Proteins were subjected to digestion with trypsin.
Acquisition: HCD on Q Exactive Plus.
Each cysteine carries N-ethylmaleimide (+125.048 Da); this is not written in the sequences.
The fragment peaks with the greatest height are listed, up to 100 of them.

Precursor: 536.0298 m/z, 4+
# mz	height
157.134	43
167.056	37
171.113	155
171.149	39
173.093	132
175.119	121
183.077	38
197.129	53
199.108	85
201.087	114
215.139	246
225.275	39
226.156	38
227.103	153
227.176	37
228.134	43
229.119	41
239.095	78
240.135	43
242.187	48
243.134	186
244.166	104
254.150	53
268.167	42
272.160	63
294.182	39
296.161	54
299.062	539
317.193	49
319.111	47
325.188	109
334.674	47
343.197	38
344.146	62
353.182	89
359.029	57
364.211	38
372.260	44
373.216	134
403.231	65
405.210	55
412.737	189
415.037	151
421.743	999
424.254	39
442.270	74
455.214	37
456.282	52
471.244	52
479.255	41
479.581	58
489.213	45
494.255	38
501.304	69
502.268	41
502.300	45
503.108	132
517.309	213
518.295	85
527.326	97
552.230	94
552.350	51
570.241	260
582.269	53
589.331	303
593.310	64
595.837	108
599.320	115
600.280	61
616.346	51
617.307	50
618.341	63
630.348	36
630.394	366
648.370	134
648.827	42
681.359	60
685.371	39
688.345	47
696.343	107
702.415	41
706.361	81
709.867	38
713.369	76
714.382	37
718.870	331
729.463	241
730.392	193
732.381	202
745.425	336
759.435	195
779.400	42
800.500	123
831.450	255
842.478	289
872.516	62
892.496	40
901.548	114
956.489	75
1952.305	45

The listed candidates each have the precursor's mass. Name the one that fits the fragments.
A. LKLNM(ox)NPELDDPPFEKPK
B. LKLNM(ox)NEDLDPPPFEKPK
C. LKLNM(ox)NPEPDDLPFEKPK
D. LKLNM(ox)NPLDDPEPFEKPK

Option: A; peptide: LKLNM(ox)NPELDDPPFEKPK. b and y ions matched to peaks: 16 for A, 13 for B, 14 for C and 11 for D.

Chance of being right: 0.99
Labelled peaks: {"226.16": "b4-H2O++", "242.19": "b2", "244.17": "y2", "344.15": "int. LDD", "364.21": "y6-H2O++", "372.26": "y3", "373.22": "y6++", "412.74": "y7-H2O++", "421.74": "y7++", "455.21": "int. PELD", "471.24": "y12+++", "479.26": "y8++", "489.21": "int. LNM(ox)N", "501.30": "y4", "502.27": "int. PFEK", "552.35": "b5-CH4SO", "570.24": "int. PELDD", "593.31": "y10++", "599.32": "b5-NH3", "616.35": "b5", "648.37": "y5", "648.83": "y11-H2O++", "706.36": "y12++", "713.37": "b6-NH3", "730.39": "b6", "745.43": "y6", "842.48": "y7", "892.50": "b8-CH4SO", "956.49": "b8"}
Probably mixed in: VATAVLSIAAR, charge 2, m/z 536.33; its peaks: b2 171.11, y1 175.12, b3 272.16, y3 317.19, b4 343.20, b5 442.27, y5 517.31, y6 630.39, y7 729.46, y8 800.50, y9 901.55